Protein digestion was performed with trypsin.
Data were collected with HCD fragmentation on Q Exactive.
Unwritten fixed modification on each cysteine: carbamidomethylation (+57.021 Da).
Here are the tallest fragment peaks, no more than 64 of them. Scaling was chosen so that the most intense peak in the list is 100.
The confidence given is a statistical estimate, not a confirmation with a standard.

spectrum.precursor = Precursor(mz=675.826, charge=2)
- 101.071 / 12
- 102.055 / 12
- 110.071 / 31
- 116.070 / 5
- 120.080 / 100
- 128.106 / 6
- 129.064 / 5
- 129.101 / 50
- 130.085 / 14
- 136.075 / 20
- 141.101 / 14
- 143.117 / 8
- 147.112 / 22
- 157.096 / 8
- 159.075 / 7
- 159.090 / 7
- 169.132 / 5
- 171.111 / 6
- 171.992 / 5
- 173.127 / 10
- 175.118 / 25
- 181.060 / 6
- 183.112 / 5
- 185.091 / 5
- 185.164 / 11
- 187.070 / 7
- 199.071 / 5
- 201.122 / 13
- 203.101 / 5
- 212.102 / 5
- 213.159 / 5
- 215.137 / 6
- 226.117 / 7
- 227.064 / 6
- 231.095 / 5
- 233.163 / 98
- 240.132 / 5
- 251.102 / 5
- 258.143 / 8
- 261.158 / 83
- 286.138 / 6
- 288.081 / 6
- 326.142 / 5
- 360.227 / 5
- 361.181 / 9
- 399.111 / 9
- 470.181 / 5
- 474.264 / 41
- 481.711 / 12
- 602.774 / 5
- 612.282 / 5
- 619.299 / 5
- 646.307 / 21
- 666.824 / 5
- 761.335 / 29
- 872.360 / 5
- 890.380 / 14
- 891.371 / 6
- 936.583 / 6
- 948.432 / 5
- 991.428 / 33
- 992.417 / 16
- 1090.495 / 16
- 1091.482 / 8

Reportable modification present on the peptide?
Yes, this peptide carries deamidation on N6.

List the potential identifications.
FLVTEN(+0.98)GDIGER, confident, 99%

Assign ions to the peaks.
120.08 [F immonium] | 233.16 [a(2)] | 261.16 [b(2)] | 474.26 [y(4)] | 991.43 [y(9)] | 761.34 [y(7)] | 175.12 [y(1)] | 646.31 [y(6)] | 1090.50 [y(10)] | 890.38 [y(8)] | 201.12 [VT internal] | 102.06 [E immonium] | 185.16 [LV-CO internal] | 173.13 [VT-CO internal] | 361.18 [y(3)] | 143.12 [IG-CO internal] | 187.07 [GE internal] | 159.08 [GE-CO internal] | 288.08 [N(+0.98)GD internal] | 286.14 [GDI internal] | 171.11 [IG internal] | 231.10 [TE internal] | 203.10 [TE-CO internal] | 183.11 [VT-H2O internal] | 666.82 [parent-H2O++] | 213.16 [LV internal] | 360.23 [b(3)]

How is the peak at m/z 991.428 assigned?
The peak at m/z 991.428 is y(9): the last 9 residues (TENGDIGER), charge 1+.

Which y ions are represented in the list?
y1, y3, y4, y6, y7, y8, y9 and y10.

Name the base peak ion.
The ion at m/z 120.080 is F immonium, corresponding to the immonium ion of phenylalanine.

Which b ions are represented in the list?
b2 and b3.